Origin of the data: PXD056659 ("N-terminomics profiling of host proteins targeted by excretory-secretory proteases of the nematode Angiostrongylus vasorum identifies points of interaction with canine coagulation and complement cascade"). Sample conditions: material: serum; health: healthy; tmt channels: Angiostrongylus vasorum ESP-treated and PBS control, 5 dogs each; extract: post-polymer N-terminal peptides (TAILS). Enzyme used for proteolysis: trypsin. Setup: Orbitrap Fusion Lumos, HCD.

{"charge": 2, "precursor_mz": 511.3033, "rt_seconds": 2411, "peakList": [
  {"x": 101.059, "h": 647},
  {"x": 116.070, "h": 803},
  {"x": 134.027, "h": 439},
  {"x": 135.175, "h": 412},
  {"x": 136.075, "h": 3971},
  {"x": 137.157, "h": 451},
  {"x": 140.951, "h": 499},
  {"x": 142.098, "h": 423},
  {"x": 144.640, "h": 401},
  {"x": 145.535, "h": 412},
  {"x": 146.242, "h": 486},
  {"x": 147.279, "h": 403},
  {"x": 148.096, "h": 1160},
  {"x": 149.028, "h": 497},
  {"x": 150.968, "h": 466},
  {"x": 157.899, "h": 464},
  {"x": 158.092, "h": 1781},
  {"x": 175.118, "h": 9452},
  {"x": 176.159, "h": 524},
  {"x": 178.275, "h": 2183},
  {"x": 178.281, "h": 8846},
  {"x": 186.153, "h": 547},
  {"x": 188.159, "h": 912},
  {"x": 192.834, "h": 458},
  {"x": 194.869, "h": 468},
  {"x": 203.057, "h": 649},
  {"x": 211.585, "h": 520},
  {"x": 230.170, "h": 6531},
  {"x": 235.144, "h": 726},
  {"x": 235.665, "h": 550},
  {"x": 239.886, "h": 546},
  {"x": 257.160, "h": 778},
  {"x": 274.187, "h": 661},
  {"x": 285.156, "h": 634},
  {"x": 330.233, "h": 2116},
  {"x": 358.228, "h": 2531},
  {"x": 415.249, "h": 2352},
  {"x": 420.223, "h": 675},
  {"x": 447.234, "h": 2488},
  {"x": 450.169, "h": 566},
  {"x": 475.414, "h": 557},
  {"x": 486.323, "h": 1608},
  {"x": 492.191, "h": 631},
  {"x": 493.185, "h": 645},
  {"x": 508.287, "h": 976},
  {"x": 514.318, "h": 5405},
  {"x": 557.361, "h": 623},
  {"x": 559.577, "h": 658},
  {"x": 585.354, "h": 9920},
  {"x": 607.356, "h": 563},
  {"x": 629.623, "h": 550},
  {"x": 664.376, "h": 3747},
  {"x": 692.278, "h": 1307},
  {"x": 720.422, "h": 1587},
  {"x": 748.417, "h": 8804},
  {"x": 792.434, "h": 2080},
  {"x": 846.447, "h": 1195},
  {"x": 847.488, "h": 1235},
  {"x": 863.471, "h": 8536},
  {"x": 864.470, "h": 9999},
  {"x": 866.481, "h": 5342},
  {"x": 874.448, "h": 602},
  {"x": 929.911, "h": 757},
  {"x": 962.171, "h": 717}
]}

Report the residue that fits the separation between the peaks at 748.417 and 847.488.
The distance between the peaks is 99.071, which fits the residue mass of valine (V), 99.068.

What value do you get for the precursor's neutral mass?
The neutral mass is 1020.592 Da, from (m/z − 1.00728) × 2.

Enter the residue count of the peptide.
7 residues in total.

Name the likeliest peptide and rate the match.
(+229.16)-QGVAYVR - 99%

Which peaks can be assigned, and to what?
b4 = 585.354, y1 = 175.118, b5 = 748.417, tag ion = 230.170, b3 = 514.318, immonium Y = 136.075, y6 = 664.376, b1 = 358.228, b2 = 415.249, a1 = 330.233, y1-NH3 = 158.092, a3 = 486.323, a5 = 720.422, b6 = 847.488, y4 = 508.287, y2-NH3 = 257.160, y3-NH3 = 420.223, y2 = 274.187, a4 = 557.361, y5 = 607.356

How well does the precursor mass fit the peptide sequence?
The calculated m/z equals 511.3032; accordingly, the error equals +0.1 ppm.

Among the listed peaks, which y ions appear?
y1, y2, y4, y5 and y6.